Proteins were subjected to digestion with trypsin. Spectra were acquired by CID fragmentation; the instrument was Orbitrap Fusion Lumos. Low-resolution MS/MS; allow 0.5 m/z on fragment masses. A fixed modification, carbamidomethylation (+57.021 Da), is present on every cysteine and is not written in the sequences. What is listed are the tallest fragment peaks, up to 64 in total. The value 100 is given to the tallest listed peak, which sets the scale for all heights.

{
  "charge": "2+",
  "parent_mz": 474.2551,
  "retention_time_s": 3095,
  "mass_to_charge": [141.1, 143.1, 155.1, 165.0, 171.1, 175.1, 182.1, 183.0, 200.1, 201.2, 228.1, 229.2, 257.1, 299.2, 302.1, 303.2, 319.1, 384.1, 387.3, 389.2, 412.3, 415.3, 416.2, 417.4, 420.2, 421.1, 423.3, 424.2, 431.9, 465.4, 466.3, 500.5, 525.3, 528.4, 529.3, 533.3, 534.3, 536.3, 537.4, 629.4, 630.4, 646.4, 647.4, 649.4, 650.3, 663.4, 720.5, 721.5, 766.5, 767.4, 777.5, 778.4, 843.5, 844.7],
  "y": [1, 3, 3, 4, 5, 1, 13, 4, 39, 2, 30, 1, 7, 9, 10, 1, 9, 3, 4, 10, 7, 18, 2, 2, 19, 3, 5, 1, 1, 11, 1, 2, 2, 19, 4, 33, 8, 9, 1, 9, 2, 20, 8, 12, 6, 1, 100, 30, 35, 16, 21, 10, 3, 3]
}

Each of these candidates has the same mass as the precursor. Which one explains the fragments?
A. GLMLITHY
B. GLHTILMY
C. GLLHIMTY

A, that is, GLMLITHY. b and y ions matched: 14 for A, 6 for B and 8 for C.

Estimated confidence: 99%
Fragment annotation:
766.5  b7
533.3  y4
777.5  y6
646.4  y5
528.4  b5
420.2  y3
415.3  b4
767.4  b7 isotope
182.1  y1
465.4  prec-H2O++
778.4  y6 isotope
302.1  b3
389.2  y6++
629.4  b6
319.1  y2
534.3  y4 isotope
647.4  y5 isotope
171.1  b2
165.0  y1-NH3
529.3  b5 isotope
387.3  a4
143.1  a2
421.1  y3 isotope
630.4  b6 isotope
416.2  b4 isotope